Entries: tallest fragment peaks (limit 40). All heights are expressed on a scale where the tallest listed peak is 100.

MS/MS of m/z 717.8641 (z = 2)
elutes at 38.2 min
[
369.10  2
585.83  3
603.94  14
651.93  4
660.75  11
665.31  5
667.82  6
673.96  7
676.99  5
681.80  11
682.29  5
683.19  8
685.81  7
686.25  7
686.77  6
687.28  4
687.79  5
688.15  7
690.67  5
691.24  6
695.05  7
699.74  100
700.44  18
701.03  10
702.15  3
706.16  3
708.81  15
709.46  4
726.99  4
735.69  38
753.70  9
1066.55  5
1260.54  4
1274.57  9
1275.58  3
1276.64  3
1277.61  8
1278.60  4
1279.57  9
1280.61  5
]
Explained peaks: y3 = 369.10 | b6 = 1066.55 | b8 = 1260.54 | parent-H2O(2+) = 708.81
Match: [TMTpro]-GYFQHEGHR
ID confidence: 0.90
Next best: none close
Modifications: a TMTpro tag on the N-terminus
Share of listed intensity explained: 7%
Backbone bonds with an ion: 2 of 8
Residues whose order the peaks leave open: G1-E6, G7-H8

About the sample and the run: The analysed material came from Streptomyces formicae. Conditions of this sample: material: whole-cell biomass; medium: SFM agar; time: 5 days growth. Digestion was done with trypsin. Fragment spectra were generated by CID and measured on Orbitrap Eclipse. Fragment masses are of low resolution, good to about 0.5 m/z.